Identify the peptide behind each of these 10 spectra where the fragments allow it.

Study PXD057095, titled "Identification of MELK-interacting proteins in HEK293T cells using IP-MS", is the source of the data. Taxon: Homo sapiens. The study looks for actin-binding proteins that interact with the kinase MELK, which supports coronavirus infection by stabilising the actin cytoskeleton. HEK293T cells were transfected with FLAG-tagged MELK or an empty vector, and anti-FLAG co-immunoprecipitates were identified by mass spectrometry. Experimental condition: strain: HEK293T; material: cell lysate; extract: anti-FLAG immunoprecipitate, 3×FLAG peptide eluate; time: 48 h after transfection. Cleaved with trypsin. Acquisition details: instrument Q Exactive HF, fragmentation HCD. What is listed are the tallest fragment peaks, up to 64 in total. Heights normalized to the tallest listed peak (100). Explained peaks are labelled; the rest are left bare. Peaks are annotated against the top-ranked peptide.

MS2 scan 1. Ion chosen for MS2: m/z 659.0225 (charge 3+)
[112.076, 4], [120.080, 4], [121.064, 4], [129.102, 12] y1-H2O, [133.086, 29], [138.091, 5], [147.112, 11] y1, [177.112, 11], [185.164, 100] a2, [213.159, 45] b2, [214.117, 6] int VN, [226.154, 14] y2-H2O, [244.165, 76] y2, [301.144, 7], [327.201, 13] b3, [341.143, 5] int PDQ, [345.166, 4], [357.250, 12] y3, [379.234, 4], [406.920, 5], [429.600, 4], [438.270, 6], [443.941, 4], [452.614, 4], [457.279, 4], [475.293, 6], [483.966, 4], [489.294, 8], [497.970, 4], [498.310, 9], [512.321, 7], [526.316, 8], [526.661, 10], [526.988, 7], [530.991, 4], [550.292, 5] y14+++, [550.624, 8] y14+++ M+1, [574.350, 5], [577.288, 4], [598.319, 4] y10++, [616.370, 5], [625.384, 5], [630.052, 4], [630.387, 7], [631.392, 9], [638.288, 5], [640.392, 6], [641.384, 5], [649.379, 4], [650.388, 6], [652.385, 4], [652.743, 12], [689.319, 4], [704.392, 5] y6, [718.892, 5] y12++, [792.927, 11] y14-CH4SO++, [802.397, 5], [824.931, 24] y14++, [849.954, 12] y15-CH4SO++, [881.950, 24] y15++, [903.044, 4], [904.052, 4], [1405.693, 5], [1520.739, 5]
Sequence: LVNPDQLLNEIM[Oxidation]SILPK + a sodium ion in place of a proton (+21.982 Da) (site open)
Match confidence: probable
Alternative assignments: -
From protein: Maternal embryonic leucine zipper kinase (MELK, Q14680)
Position in protein: 568-584
Neutral mass: 1974.046 Da

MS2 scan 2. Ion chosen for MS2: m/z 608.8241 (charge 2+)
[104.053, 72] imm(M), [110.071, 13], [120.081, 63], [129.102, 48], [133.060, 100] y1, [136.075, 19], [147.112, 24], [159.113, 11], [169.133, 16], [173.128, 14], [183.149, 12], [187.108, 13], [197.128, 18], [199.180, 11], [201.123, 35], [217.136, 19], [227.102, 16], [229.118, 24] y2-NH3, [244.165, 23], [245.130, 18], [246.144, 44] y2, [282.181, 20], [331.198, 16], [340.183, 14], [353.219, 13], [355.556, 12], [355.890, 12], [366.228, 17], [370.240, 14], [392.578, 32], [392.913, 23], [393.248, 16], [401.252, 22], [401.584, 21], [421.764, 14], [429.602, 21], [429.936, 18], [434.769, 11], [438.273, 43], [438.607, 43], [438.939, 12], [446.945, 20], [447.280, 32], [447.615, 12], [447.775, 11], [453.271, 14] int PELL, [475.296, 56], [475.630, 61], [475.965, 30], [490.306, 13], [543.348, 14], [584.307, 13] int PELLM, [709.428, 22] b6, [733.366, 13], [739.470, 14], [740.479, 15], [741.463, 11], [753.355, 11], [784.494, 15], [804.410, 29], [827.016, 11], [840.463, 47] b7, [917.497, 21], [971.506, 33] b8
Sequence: KQPELLMMLN
Match confidence: likely
Alternative assignments: -
Neutral mass: 1215.634 Da

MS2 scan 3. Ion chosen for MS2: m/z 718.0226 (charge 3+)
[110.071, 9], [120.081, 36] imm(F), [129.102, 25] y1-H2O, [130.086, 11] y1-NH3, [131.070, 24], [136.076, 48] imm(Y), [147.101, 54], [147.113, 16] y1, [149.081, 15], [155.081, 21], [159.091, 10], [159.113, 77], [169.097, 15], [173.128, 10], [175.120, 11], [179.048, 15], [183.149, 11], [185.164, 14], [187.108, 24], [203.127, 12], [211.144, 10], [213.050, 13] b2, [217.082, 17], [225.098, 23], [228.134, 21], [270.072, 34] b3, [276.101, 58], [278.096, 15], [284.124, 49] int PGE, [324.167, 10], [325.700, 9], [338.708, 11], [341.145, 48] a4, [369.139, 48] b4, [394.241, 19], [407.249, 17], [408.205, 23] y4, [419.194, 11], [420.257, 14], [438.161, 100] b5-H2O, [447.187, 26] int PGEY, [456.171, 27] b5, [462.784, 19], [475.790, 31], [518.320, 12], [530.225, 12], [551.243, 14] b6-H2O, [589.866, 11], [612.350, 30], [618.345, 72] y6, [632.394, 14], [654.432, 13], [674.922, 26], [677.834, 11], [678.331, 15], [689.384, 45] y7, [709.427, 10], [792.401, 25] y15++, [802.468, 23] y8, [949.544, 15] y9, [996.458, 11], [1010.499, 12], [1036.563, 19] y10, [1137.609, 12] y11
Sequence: D[Dehydrated]DGVSIPGEYTSFLAPISSSK
Match confidence: possible
Alternative assignments: DD[Dehydrated]GVSIPGEYTSFLAPISSSK (possible)
Positional isomers that this scan does not fully resolve.
From protein: Protein arginine N-methyltransferase 5 (PRMT5, O14744)
Position in protein: 459-479
Neutral mass: 2151.046 Da

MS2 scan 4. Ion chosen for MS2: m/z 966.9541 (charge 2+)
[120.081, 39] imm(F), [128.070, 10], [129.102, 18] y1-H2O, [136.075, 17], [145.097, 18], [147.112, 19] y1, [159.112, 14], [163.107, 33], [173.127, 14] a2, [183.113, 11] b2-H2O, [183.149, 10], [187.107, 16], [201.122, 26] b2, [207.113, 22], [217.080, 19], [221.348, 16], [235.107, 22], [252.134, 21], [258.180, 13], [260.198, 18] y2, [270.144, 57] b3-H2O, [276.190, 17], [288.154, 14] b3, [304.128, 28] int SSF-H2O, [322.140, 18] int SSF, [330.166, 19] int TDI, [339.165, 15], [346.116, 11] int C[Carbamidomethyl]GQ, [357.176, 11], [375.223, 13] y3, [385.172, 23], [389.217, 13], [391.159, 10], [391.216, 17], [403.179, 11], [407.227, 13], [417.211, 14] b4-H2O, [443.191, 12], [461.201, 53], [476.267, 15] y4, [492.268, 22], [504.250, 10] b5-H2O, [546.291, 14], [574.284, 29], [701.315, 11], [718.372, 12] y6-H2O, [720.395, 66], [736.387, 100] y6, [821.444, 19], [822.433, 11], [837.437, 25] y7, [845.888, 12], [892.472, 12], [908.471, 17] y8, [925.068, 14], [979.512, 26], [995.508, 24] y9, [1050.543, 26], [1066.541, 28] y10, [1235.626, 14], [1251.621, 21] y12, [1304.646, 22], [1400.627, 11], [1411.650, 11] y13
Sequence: LSSFSC[Carbamidomethyl]GQASATP[Oxidation]FTDIK
Match confidence: likely
Alternative assignments: -
Neutral mass: 1931.894 Da

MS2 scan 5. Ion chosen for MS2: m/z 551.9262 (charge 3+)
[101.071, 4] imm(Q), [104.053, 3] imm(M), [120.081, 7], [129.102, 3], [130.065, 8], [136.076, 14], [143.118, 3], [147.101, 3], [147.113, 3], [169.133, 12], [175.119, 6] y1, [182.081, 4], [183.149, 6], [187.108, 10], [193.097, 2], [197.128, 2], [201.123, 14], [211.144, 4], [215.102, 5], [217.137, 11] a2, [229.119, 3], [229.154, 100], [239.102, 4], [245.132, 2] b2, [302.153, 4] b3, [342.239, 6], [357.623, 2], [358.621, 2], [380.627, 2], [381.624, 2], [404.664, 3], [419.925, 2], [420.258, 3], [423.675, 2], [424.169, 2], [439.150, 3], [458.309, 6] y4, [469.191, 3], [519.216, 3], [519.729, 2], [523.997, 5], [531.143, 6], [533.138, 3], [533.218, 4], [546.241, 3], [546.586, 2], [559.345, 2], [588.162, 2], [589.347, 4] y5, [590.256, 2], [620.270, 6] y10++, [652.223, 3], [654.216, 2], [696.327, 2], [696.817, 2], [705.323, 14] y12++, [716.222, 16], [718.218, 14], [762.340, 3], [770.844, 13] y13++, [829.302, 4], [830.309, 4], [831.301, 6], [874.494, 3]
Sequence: IMGIPEEEQMGLLR plus a calcium ion in place of two protons (+37.947 Da), site not determined
Match confidence: probable
Alternative assignments: -
From protein: Myosin-9 (MYH9, P35579)
Position in protein: 328-341
Neutral mass: 1652.757 Da

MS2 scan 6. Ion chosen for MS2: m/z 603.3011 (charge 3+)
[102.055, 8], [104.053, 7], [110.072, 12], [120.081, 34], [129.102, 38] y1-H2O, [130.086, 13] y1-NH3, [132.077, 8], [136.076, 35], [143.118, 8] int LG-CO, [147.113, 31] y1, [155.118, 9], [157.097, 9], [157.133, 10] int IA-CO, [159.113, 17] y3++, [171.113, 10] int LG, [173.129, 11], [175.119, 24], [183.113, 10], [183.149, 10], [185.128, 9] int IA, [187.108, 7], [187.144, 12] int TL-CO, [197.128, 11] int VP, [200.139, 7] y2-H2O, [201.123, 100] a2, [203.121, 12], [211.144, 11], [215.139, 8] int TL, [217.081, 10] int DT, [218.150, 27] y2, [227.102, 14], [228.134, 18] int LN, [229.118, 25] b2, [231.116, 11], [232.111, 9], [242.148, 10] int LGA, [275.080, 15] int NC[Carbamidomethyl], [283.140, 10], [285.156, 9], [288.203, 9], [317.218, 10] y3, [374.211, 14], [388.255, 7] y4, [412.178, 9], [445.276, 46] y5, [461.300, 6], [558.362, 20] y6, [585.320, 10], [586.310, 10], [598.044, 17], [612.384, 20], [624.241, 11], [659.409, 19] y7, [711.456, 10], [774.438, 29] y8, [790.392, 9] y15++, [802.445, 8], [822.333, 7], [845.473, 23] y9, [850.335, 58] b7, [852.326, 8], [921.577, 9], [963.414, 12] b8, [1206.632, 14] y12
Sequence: DLNC[Carbamidomethyl]VPEIADTLGAVAK with a sodium ion in place of a proton (+21.982 Da); the site is not settled
Match confidence: probable
Alternative assignments: -
From protein: Protein arginine N-methyltransferase 5 (PRMT5, O14744)
Position in protein: 19-35
Neutral mass: 1806.881 Da

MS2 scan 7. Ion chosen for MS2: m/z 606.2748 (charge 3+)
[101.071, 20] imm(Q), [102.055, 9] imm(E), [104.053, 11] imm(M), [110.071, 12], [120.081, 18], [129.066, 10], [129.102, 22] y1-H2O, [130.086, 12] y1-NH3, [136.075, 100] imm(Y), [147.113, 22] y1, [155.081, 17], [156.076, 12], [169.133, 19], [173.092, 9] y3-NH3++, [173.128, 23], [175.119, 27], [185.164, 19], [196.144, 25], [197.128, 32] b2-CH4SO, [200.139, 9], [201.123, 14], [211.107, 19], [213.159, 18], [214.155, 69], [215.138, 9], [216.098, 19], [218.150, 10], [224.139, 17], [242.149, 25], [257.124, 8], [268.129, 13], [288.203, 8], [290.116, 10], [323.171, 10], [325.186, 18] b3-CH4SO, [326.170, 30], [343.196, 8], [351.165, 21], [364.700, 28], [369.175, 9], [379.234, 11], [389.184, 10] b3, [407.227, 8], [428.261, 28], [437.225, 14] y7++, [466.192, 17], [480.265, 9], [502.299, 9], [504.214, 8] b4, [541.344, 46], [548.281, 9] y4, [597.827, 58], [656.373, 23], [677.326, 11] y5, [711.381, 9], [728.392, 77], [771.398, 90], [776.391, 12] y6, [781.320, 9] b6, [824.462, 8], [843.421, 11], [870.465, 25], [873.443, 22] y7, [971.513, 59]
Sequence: IM[Oxidation]QDYNYPVEWQSK
Match confidence: probable
Alternative assignments: -
Mass error: -6.2 ppm
From protein: Maternal embryonic leucine zipper kinase (MELK, Q14680)
Position in protein: 263-276
Neutral mass: 1815.803 Da
Cleavage: one end was not made by the enzyme

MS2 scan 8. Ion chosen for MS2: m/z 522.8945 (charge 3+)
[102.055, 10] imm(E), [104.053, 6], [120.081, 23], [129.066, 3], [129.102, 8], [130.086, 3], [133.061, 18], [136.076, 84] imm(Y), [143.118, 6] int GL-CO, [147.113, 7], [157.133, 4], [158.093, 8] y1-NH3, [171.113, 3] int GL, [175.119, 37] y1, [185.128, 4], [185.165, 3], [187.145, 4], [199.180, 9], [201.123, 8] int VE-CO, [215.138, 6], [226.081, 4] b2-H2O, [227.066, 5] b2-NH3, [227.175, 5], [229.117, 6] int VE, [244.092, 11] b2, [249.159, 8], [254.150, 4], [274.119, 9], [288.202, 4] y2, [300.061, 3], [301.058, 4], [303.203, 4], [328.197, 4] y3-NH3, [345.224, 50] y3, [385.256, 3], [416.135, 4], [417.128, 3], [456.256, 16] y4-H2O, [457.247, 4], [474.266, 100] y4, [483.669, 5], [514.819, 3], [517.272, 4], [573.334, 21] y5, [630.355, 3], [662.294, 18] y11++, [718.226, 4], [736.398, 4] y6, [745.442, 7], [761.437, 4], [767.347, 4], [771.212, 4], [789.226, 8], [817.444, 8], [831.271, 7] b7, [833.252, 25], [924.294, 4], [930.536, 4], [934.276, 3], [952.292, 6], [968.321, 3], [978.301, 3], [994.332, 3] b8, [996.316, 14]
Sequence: DQGTYEDYVEGLR + a sodium ion in place of a proton (+21.982 Da) (site open)
Match confidence: probable
Alternative assignments: -
From protein: Myosin light polypeptide 6 (MYL6, P60660)
Position in protein: 82-94
Neutral mass: 1565.662 Da

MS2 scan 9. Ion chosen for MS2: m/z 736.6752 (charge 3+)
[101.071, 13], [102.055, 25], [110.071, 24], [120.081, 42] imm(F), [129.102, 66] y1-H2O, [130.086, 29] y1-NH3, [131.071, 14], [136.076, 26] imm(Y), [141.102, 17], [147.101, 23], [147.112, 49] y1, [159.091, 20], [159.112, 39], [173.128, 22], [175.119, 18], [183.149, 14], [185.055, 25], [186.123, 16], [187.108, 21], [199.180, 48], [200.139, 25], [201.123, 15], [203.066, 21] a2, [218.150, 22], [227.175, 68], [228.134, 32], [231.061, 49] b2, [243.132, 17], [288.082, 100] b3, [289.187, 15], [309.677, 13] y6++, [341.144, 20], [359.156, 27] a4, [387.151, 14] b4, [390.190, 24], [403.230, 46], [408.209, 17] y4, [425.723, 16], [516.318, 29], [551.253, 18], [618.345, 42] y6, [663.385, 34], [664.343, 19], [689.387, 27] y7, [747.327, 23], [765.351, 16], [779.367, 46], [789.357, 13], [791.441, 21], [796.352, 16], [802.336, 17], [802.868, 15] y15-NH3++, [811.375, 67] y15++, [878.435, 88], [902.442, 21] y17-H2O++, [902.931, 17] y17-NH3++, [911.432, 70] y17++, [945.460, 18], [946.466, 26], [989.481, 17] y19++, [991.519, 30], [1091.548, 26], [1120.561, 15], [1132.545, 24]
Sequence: DDGVSIPGEYTSFLAPISSSK with a potassium ion in place of a proton (+37.956 Da) (unlocalised)
Match confidence: possible
Alternative assignments: -
Neutral mass: 2207.004 Da

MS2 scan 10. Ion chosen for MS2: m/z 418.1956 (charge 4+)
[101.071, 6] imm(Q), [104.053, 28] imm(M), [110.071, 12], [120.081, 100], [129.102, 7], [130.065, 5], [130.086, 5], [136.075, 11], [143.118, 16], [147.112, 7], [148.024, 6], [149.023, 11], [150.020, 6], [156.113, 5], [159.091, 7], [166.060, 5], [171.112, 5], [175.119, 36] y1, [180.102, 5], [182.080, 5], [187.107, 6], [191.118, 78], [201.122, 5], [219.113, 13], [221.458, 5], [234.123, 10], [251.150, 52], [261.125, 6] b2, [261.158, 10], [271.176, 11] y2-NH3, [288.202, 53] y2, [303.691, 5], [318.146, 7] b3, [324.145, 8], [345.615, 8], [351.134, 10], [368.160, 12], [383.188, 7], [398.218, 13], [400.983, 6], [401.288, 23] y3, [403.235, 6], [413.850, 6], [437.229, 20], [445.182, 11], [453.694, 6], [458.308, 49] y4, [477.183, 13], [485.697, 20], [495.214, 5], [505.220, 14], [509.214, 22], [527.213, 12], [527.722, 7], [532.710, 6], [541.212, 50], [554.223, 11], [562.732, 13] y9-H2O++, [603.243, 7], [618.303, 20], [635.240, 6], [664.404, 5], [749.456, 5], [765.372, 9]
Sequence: IM[Oxidation]GIPEEEQMGLLR plus a calcium ion in place of two protons (+37.947 Da), site not determined
Match confidence: possible
Alternative assignments: -
Neutral mass: 1668.753 Da